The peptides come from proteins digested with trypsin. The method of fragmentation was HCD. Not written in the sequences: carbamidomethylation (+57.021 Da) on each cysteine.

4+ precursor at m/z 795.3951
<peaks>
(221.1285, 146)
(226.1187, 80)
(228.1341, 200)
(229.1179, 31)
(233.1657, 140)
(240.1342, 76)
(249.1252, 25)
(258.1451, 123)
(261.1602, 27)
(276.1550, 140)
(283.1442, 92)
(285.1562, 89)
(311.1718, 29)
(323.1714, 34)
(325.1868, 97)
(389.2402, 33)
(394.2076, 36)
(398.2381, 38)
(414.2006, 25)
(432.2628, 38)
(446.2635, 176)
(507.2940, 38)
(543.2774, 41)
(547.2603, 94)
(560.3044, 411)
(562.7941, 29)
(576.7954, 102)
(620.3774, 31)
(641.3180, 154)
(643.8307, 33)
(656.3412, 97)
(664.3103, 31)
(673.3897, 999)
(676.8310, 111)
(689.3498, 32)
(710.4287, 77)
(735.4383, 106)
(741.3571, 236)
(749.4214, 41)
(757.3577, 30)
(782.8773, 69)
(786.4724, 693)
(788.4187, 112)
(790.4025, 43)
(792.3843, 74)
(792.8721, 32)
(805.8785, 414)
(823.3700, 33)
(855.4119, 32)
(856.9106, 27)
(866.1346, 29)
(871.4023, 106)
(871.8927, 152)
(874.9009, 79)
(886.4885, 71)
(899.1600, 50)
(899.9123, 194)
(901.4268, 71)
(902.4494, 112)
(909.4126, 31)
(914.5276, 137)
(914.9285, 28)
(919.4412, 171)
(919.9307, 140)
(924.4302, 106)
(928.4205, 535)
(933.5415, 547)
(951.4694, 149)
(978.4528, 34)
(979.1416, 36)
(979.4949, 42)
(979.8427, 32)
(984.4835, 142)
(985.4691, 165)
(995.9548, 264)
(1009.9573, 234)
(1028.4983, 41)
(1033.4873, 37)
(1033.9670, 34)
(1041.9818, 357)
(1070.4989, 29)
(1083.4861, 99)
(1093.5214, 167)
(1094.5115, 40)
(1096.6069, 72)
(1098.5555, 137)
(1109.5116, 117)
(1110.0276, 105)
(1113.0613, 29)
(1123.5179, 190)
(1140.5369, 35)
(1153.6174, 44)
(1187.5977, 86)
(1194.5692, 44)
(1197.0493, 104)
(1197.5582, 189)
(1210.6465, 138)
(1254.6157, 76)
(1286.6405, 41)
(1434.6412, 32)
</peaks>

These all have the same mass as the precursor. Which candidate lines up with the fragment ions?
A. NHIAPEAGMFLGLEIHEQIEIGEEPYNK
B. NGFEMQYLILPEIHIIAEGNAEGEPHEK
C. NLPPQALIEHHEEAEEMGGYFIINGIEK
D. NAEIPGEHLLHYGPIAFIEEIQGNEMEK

C
Matched b and y ions stand at 1 for A, 3 for B, 19 for C and 2 for D.

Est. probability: 99%
Peaks accounted for:
mz,ion
226.1187,int. PQ
228.1341,b(2)
233.1657,int. FI-CO
258.1451,y(2)-H2O
261.1602,int. FI
276.1550,y(2)
285.1562,int. ING
323.1714,int. PPQ
325.1868,b(3)
389.2402,y(3)
394.2076,int. PPQA
398.2381,int. IING
414.2006,int. NGIE
446.2635,y(4)
507.2940,int. PPQAL
543.2774,y(5)-NH3
560.3044,y(5)
620.3774,int. PPQALI
673.3897,y(6)
786.4724,y(7)
790.4025,b(14)^2
919.4412,b(16)^2
933.5415,y(8)
984.4835,y(26)^3
1033.4873,y(18)^2
1041.9818,b(19)^2
1096.6069,y(9)
1123.5179,b(20)^2
1153.6174,y(10)
1197.0493,b(21)^2
1197.5582,b(21)^2 M+1
1210.6465,y(11)